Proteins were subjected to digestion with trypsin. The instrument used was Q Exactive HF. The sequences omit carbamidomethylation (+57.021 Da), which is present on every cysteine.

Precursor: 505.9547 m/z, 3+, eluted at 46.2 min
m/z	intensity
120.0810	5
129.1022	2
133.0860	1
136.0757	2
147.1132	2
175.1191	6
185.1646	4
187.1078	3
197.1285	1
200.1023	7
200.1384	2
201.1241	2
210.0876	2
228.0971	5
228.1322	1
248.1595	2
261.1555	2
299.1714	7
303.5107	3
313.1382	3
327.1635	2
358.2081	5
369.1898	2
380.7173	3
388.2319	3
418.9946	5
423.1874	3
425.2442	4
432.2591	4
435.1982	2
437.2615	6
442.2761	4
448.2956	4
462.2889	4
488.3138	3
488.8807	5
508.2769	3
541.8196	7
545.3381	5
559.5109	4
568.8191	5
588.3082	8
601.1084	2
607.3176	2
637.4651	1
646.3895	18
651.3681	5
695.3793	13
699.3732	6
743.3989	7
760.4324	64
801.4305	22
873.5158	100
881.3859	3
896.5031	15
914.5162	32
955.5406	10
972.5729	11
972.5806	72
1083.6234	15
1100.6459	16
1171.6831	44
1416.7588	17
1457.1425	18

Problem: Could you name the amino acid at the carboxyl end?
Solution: It is arginine (R).

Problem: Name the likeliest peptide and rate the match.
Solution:
* ASSVAQVLNTLKER [confident, 99%]

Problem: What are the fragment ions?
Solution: 175.1191 [y1] | 187.1078 [int. SV] | 200.1023 [int. AQ] | 200.1384 [int. QV-CO] | 228.0971 [b3-H2O] | 228.1322 [int. QV] | 299.1714 [int. VAQ] | 327.1635 [b4-H2O] | 380.7173 [y6 2+] | 432.2591 [y3] | 437.2615 [y7 2+] | 541.8196 [y9-H2O 2+] | 545.3381 [y4] | 646.3895 [y5] | 743.3989 [y6-NH3] | 760.4324 [y6] | 873.5158 [y7] | 972.5806 [y8] | 1083.6234 [y9-NH3] | 1100.6459 [y9] | 1171.6831 [y10]

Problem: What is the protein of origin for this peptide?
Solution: ATP synthase subunit alpha, chloroplastic (atpA, P26526), residues 203 to 216.

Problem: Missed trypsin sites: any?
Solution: 1: after K12.

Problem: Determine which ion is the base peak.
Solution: The peak at m/z 873.5158 is assigned to y7, which represents the last 7 residues (LNTLKER), charge 1+.

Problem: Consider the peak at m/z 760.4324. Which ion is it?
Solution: m/z 760.4324, ion y6, the last 6 residues (NTLKER), charge 1+.